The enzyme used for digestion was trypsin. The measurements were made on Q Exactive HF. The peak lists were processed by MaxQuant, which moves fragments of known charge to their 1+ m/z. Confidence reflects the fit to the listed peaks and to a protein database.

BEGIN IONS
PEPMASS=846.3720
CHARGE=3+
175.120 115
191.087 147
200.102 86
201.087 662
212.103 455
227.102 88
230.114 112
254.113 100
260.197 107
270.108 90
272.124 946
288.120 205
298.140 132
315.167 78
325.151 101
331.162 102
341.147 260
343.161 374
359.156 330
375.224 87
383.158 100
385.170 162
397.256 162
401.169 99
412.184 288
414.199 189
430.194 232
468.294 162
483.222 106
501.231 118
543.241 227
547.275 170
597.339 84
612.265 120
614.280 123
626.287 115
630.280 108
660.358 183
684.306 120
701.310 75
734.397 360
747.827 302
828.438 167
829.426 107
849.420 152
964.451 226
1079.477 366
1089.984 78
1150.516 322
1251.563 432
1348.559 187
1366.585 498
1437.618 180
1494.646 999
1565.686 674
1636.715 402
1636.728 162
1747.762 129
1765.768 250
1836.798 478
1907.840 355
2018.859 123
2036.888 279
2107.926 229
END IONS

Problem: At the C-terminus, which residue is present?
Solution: Lysine, i.e. K.

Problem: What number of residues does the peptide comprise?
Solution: The peptide is 26 residues long.

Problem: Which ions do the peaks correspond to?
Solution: 200.10 [int AAG], 201.09 [int AE], 212.10 [b3-18], 230.11 [b3], 254.11 [int AEA-18], 260.20 [y2], 270.11 [int SAE-18], 272.12 [int AEA], 288.12 [int SAE], 331.16 [a4], 341.15 [b4-18], 343.16 [int AEAA], 359.16 [b4], 397.26 [y3], 401.17 [int EAAE], 412.18 [b5-18], 430.19 [b5], 468.29 [y4], 483.22 [b6-18], 501.23 [b6], 597.34 [y5], 612.27 [b7-18], 626.29 [y11^2], 630.28 [b7], 701.31 [b8], 734.40 [y6], 747.83 [y14^2], 849.42 [y7], 964.45 [y8], 1079.48 [y9], 1089.98 [y22^2], 1150.52 [y10], 1251.56 [y11], 1366.59 [y12], 1437.62 [y13], 1494.65 [y14], 1565.69 [y15], 1636.72 [y16], 1747.76 [y17-18], 1765.77 [y17], 1836.80 [y18], 1907.84 [y19], 2018.86 [y20-18], 2036.89 [y20], 2107.93 [y21]

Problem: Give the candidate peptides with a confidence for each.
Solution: ASAEAAEAAEAAGADTADDDHEAHLK, probability 99%